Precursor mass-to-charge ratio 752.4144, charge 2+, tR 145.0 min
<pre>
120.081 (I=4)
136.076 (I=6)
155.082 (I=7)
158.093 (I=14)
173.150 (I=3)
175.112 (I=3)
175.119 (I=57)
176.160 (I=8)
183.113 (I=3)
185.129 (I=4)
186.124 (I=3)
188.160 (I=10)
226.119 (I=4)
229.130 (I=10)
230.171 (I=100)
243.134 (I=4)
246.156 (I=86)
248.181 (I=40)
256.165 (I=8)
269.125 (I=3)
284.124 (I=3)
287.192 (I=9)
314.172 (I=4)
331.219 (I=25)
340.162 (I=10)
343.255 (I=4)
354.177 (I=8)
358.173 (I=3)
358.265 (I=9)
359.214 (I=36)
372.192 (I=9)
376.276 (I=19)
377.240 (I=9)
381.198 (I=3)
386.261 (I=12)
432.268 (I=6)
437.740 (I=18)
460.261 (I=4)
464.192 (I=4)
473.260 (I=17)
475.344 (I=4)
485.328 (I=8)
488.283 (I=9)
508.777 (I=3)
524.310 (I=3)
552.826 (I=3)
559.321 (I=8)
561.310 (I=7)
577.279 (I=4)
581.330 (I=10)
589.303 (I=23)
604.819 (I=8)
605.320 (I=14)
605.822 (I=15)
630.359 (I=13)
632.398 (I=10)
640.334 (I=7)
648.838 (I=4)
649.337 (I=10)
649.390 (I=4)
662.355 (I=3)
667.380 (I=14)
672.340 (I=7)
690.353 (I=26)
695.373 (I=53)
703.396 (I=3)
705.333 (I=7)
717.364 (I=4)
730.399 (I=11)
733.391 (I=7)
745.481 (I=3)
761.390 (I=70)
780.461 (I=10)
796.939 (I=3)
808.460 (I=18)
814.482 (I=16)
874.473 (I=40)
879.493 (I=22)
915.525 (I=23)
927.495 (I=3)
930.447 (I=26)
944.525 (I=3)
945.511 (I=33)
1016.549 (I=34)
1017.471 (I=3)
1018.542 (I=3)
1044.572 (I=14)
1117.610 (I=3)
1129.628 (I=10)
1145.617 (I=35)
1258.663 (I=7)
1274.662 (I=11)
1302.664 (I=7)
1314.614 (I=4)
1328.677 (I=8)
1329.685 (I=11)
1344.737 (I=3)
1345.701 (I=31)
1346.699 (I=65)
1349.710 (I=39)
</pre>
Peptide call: (+229.16)-ETETALAALEAR (99%)
Modified residues: a TMT 6/10/11-plex tag on the N-terminus
Chemical formula: C61[13C]4H111N16[15N]O23
Error: -0.1 ppm
Intensity explained: 51%
Bond coverage: 11 of 11
Protein's organism: Homo sapiens
Labelled peaks:
  158.093 y1-NH3+
  175.119 y1+
  185.129 int AL
  229.130 y2-NH3+
  230.171 cleaved tag
  243.134 int LE
  246.156 y2+
  256.165 int ALA
  314.172 int ALE
  331.219 a1+
  358.173 y3-NH3+
  359.214 b1+
  432.268 a2+
  460.261 b2+
  488.283 y4+
  559.321 y5+
  561.310 a3+
  589.303 b3+
  630.359 y6+
  662.355 a4+
  672.340 b4-H2O+
  690.353 b4+
  733.391 a5+
  761.390 b5+
  814.482 y8+
  874.473 b6+
  915.525 y9+
  927.495 b7-H2O+
  945.511 b7+
  1016.549 b8+
  1044.572 y10+
  1129.628 b9+
  1145.617 y11+

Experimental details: The biological material was derived from Homo sapiens. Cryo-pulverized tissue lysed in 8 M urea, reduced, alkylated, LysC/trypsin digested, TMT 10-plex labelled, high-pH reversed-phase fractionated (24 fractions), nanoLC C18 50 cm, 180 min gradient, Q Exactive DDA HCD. Sample conditions: material: lung tissue; clinical group: never-smoker lung adenocarcinoma without EGFR or ALK alteration; extract: tryptic peptides, high-pH reversed-phase fraction, global proteome; fraction: 18. The protein sample was treated with trypsin for digestion. Spectra were recorded on Q Exactive using HCD fragmentation.